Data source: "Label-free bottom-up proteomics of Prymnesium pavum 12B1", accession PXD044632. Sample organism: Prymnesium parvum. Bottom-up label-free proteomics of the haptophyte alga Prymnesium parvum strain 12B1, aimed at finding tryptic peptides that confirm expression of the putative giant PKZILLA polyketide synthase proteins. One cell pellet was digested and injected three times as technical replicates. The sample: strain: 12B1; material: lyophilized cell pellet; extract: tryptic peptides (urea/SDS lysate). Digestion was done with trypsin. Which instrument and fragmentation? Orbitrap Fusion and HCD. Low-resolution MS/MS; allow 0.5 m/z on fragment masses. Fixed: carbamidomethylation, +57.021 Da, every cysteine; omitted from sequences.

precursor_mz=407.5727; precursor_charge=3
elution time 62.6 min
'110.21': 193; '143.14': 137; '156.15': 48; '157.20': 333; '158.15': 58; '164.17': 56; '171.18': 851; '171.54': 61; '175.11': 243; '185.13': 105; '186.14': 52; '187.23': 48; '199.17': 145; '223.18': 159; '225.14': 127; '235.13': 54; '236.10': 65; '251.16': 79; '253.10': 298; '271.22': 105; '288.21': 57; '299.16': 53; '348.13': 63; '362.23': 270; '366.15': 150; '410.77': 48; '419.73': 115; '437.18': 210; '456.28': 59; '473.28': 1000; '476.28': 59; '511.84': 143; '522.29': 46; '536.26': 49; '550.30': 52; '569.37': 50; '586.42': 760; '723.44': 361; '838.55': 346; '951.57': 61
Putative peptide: VVALDHIGQIR
Probability: 99%
Next best: -
PTMs: none | Monoisotopic mass: 1219.7037 Da | Precursor mass error: -6.1 ppm | Intensity explained: 73% | Bond coverage: 8 of 10 | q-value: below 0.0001 | From protein: Uncharacterized protein (AB1Y20_010594, A0AB34IRV4) | Protein's organism: Prymnesium parvum | Neutral mass: 1219.696 Da
Explained peaks:
| m/z | ion |
|---|---|
| 175.11 | y1 |
| 288.21 | y2 |
| 473.28 | y4 |
| 586.42 | y5 |
| 723.44 | y6 |
| 362.23 | y6^2 |
| 838.55 | y7 |
| 419.73 | y7^2 |
| 951.57 | y8 |
| 476.28 | y8^2 |
| 511.84 | y9^2 |
| 199.17 | b2 |
| 157.20 | y1-H2O |
| 271.22 | y2-NH3 |
| 456.28 | y4-NH3 |
| 569.37 | y5-NH3 |
| 410.77 | y7-H2O^2 |
| 171.18 | a2 |
| 110.21 | imm(H) |